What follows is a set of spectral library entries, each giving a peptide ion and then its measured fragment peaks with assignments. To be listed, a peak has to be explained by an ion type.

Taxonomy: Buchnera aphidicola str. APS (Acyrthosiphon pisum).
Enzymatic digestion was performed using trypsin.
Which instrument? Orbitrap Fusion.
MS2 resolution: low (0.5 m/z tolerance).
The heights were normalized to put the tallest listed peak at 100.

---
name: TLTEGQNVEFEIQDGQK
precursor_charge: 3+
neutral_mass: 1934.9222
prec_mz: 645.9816
masses: [187.1, 120.1, 688.4, 964.6, 575.3, 1093.7, 447.1, 332.3, 817.5, 215.2, 129.1, 965.5, 744.4, 147.2, 558.3, 727.4, 1094.6, 689.4, 630.4, 576.2, 315.2, 483.0, 448.0, 197.2, 972.6]
heights: [100.0, 88.0, 87.0, 82.3, 60.4, 54.6, 51.4, 50.6, 44.2, 42.7, 41.4, 37.3, 31.0, 29.0, 26.9, 25.7, 24.1, 23.2, 22.3, 18.3, 18.1, 15.4, 15.1, 11.9, 11.6]
annotation: ["a(2)", "imm(F)", "y(6)", "y(8)", "y(5)", "y(9)", "y(4)", "y(3)", "y(7)", "b(2)", "y(1)-18", "y(8)+i", "b(7)", "y(1)", "y(5)-17", "b(7)-17", "y(9)+i", "y(6)+i", "b(6)", "y(5)+i", "y(3)-17", "y(8)(2+)", "y(4)+i", "b(2)-18", "b(9)"]
Probability: 0.99